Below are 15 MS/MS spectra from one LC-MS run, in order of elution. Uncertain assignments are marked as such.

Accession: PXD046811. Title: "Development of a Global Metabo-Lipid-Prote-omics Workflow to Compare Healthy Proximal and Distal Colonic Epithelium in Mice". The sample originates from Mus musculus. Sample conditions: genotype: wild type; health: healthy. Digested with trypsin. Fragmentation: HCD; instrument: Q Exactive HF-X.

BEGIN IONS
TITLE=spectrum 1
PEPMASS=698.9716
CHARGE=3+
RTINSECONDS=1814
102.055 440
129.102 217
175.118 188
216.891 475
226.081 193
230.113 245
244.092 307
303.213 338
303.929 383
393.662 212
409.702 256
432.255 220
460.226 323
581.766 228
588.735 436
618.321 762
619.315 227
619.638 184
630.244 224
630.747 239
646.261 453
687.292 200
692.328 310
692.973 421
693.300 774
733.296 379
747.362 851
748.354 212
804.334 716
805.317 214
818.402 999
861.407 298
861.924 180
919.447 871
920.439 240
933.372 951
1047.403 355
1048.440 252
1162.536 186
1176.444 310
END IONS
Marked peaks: y1+ at 175.12; y2+ at 303.21; y3+ at 432.26; y5+ at 618.32; y6+ at 747.36; y7+ at 818.40; y7++ at 409.70; y8+ at 919.45; y8++ at 460.23; y10+ at 1162.54; y10++ at 581.77; b5+ at 646.26; b6+ at 733.30; b7+ at 804.33; b8+ at 933.37; b9+ at 1047.40; b10+ at 1176.44; b10++ at 588.74; b7-H2O++ at 393.66; b11-H2O++ at 630.24; b11-NH3++ at 630.75; precursor-H2O+++ at 692.97; precursor-NH3+++ at 693.30; QN[Deamidated] internal at 244.09; E immonium at 102.06
Candidate peptides: {"RMQN[Deamidated]DSAENETAEGEEKR": "leaning, 80%", "RMQ[Deamidated]NDSAENETAEGEEKR": "doubtful, 15%"}
The site of the modification is ambiguous.
Organism: Mus musculus

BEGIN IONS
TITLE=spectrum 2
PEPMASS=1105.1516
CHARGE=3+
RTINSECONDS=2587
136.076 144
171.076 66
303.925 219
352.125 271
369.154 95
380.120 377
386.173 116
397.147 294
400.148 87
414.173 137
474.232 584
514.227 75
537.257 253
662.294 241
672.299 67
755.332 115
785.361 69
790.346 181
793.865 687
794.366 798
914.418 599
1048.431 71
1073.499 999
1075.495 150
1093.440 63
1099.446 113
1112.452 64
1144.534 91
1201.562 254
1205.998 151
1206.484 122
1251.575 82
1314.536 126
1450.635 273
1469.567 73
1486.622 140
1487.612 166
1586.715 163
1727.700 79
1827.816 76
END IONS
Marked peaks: y4+ at 474.23; y6+ at 662.29; y7+ at 790.35; y31++ at 1450.64; b5+ at 414.17; b25++ at 1093.44; b28++ at 1206.00; b5-NH3+ at 397.15
Candidate peptides: {"GNNGAPGNDGAKGDT[Phospho]GAPGAPGSQGAPGLQGMP[Oxidation]GER": "tentative, 60%", "another sequence or form": "tentative, 40%"}

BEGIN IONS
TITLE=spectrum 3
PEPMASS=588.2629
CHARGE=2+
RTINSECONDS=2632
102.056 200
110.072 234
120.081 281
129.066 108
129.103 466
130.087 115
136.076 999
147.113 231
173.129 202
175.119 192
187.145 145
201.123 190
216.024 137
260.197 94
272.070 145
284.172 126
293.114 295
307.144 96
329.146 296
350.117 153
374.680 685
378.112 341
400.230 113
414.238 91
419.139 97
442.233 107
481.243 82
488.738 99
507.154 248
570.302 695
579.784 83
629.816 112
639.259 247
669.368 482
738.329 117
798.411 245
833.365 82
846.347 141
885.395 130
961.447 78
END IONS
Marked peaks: y1+ at 147.11; y2+ at 284.17; y5+ at 570.30; y6+ at 669.37; y7+ at 798.41; y8++ at 481.24; b3+ at 378.11; b4+ at 507.15; y1-H2O+ at 129.10; y1-NH3+ at 130.09; a3+ at 350.12; YE internal at 293.11; E immonium at 102.06; H immonium at 110.07; Y immonium at 136.08
Candidate peptides: {"C[Pyro-carbamidomethyl]AYEVSQAHK": "leaning, 75%", "another sequence or form": "doubtful, 25%"}

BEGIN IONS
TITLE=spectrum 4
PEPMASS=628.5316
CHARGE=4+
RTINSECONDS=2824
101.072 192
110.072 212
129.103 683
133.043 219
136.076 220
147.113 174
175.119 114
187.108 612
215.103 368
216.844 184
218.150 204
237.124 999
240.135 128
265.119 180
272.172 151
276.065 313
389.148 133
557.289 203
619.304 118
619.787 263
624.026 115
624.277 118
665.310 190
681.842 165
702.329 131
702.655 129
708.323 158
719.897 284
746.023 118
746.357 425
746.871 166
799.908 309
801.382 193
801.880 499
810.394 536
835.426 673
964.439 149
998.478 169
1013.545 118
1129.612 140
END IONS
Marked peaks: y1+ at 147.11; y8+ at 964.44; y10++ at 619.79; y17+++ at 665.31; y18+++ at 708.32; y19+++ at 746.02; b2+ at 276.07; b3+ at 389.15; y1-H2O+ at 129.10; a1+ at 133.04; precursor-H2O++++ at 624.03; precursor-NH3++++ at 624.28; Q immonium at 101.07; H immonium at 110.07
Candidate peptides: {"C[Carbamidomethyl]DLEIQAN[Deamidated]GRDHHTADLC[Carbamidomethyl]QEK": "tentative, 60%", "another sequence or form": "tentative, 40%"}

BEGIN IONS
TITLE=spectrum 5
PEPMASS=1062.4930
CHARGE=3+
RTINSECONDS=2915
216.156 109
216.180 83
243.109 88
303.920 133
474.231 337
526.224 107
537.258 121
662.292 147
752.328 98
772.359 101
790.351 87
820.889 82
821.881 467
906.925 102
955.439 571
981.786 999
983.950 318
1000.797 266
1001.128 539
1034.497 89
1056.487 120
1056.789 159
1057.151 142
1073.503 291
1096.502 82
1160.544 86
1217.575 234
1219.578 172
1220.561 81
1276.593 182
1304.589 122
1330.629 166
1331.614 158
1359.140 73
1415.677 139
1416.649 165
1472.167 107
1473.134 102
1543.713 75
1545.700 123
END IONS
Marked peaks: y4+ at 474.23; y6+ at 662.29; y7+ at 790.35; y10+ at 1073.50; y10++ at 537.26; y11+ at 1160.54; y12+ at 1217.58; y13+ at 1304.59; y16+ at 1545.70; y17++ at 821.88; y19++ at 906.93; y20++ at 955.44; y21++ at 983.95; y24++ at 1096.50; y29++ at 1330.63; y30++ at 1359.14; y31++ at 1415.68; y32++ at 1472.17; y33+++ at 1000.80; b4+ at 243.11; b7+ at 526.22; b9+ at 752.33; b15+ at 1219.58; b16+ at 1276.59; b19+ at 1543.71; b19++ at 772.36; b20++ at 820.89; precursor-H2O+++ at 1056.49; y33+++ isotope at 1001.13
Candidate peptides: {"GGAGP[Oxidation]P[Oxidation]GPEGGKGPAGPP[Oxidation]GPP[Oxidation]GASGSP[Oxidation]GLQGMP[Oxidation]GER": "leaning, 70%", "another sequence or form": "doubtful, 30%"}

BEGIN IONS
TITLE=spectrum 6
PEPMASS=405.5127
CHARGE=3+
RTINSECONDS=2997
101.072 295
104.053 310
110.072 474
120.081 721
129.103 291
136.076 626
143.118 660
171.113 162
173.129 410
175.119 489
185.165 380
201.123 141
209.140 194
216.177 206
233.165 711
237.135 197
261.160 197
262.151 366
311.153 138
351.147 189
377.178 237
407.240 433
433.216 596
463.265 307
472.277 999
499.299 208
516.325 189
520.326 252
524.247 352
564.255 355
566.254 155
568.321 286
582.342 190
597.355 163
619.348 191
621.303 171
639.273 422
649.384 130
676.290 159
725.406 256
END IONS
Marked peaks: no assignments
Candidate peptides: unknown

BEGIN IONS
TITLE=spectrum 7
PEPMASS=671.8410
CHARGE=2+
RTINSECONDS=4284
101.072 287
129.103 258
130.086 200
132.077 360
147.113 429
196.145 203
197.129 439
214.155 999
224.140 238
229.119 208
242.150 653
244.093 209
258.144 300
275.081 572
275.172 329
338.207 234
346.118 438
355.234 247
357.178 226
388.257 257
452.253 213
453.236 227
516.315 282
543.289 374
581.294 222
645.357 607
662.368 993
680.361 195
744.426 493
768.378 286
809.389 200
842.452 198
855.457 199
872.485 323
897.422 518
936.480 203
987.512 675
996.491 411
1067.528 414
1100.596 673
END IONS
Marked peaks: y5+ at 543.29; y7+ at 842.45; b2+ at 244.09; a1+ at 101.07
Candidate peptides: {"QDGTVWIPSPSR": "doubtful, 25%", "Q[Deamidated]EIKEDHEKGK picked at isotope +1": "doubtful, 20%", "another sequence or form": "tentative, 55%"}

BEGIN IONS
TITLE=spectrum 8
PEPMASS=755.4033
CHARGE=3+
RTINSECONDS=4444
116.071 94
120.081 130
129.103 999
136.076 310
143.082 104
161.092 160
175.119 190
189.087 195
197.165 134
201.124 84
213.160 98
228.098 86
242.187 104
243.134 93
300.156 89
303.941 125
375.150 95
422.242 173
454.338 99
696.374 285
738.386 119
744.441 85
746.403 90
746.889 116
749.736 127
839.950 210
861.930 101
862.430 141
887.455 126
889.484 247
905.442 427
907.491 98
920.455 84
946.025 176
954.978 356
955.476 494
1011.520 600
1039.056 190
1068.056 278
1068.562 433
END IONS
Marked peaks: no assignments
Candidate peptides: no reliable match

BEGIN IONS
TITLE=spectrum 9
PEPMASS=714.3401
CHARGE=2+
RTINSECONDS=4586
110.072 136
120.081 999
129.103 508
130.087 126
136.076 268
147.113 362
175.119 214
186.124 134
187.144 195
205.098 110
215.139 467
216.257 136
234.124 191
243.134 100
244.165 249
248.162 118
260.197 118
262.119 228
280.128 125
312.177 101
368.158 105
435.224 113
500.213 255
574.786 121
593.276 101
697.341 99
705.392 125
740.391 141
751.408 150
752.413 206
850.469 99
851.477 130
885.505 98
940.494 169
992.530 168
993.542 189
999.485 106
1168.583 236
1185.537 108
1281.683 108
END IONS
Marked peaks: y1+ at 175.12; y2+ at 312.18; y5+ at 740.39; y7+ at 999.49; y9+ at 1185.54; y9++ at 593.28; b2+ at 243.13; a2+ at 215.14; H immonium at 110.07
Candidate peptides: {"LEGEC[Carbamidomethyl]VEWLHR": "leaning, 80%", "another sequence or form": "doubtful, 20%"}

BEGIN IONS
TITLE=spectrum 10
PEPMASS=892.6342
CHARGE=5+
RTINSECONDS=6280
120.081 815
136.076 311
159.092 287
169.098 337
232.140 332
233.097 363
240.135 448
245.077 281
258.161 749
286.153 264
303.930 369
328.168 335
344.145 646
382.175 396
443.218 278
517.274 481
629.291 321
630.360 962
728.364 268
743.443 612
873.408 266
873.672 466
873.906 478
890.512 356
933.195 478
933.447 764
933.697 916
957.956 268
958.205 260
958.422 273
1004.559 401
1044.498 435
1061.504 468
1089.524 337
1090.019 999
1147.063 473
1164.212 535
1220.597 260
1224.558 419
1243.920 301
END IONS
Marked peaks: y2+ at 232.14; y27+++ at 1044.50; y30+++ at 1164.21; y33+++ at 1243.92; b2+ at 286.15; b5+ at 629.29; b6+ at 728.36; a2+ at 258.16; PAA internal at 240.14; VDE internal at 344.15; F immonium at 120.08; Y immonium at 136.08; W immonium at 159.09
Candidate peptides: {"WVDEVVPAAPYVTTLETLDKHNC[Carbamidomethyl]DFC[Carbamidomethyl]VHGNDITLTVDGR picked at isotope +2": "tentative, 45%", "another sequence or form": "tentative, 55%"}

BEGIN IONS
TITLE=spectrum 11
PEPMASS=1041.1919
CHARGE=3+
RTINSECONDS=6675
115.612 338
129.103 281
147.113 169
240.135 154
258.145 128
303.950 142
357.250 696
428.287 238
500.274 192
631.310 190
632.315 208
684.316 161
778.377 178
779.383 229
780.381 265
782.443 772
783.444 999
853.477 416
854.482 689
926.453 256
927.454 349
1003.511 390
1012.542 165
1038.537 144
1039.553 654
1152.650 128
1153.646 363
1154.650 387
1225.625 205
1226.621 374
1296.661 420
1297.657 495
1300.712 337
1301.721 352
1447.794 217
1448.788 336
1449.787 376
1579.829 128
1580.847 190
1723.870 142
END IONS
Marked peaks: no assignments
Candidate peptides: not identified

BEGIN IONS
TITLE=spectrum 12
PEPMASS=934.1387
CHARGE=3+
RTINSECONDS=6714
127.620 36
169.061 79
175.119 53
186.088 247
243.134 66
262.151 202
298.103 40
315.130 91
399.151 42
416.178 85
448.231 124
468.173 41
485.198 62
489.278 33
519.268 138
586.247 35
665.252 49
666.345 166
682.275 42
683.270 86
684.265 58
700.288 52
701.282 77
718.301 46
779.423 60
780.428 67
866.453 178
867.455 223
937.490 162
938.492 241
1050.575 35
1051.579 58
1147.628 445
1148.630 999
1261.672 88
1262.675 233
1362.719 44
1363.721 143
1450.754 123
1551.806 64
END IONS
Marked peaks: y1+ at 175.12; y5+ at 489.28; b2+ at 243.13
Candidate peptides: {"IELFC[Carbamidomethyl]TEYQNNKNSLETLLGSIGR picked at isotope +1": "doubtful, 35%", "another sequence or form": "leaning, 65%"}

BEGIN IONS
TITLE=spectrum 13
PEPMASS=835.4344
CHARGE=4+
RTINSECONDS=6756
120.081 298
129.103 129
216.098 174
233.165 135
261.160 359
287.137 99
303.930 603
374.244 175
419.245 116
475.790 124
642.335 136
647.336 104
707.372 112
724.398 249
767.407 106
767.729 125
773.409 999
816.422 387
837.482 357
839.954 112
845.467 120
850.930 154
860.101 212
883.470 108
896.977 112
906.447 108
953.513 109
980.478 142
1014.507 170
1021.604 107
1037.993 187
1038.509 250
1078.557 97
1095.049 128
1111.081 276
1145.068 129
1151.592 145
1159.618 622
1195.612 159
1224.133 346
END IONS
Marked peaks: y3+ at 419.25; y15++ at 845.47; y22++ at 1224.13; y22+++ at 816.42; y23+++ at 860.10; b2+ at 261.16; b3+ at 374.24; a2+ at 233.17; GQT internal at 287.14; F immonium at 120.08
Candidate peptides: {"FLLVGQTMPTSLDEDLTKDGIEALSSRPFR picked at isotope +2": "tentative, 55%", "FLLVGQ[Deamidated]TMPTSLDEDLTKDGIEALSSRPFR picked at isotope +1": "doubtful, 5%", "another sequence or form": "tentative, 40%"}
A deamidated peptide is hard to tell from a heavier isotope of the unmodified one.

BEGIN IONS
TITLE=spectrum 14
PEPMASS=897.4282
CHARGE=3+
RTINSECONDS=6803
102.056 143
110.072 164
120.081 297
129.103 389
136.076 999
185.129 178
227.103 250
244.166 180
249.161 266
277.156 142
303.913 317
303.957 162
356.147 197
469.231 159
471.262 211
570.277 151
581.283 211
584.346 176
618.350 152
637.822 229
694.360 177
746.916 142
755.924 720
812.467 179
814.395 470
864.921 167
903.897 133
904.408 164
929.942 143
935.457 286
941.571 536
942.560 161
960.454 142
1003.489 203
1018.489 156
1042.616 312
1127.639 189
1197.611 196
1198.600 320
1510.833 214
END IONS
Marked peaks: b4++ at 249.16; b5+ at 584.35; b18++ at 1018.49; y1-H2O+ at 129.10; E immonium at 102.06; H immonium at 110.07; F immonium at 120.08; Y immonium at 136.08
Candidate peptides: {"QVLRSEASSFSASHHM[Oxidation]TYFEASAK picked at isotope +3": "doubtful, 30%", "another sequence or form": "leaning, 70%"}

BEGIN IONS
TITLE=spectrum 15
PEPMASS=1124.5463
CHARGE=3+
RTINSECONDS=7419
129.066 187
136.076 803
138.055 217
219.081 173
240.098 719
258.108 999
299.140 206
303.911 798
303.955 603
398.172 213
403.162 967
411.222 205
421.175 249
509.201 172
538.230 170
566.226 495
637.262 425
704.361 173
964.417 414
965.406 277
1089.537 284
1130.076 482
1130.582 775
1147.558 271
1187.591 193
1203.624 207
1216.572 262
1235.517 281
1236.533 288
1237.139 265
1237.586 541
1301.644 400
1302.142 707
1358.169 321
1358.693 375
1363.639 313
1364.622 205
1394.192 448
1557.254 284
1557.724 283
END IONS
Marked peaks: y3+ at 411.22; y9+ at 1216.57; y10+ at 1363.64; y18++ at 1130.08; y19++ at 1187.59; y21++ at 1301.64; b2+ at 258.11; b3+ at 421.18; b2-H2O+ at 240.10; b3-H2O+ at 403.16; b4-H2O+ at 566.23; b5-H2O+ at 637.26; YYA internal at 398.17; Y immonium at 136.08; y18++ isotope at 1130.58; y21++ isotope at 1302.14
Candidate peptides: {"EQYYAIEVDPVLTVEEKFPYMVEWYTK picked at isotope +2": "fairly confident, 90%"}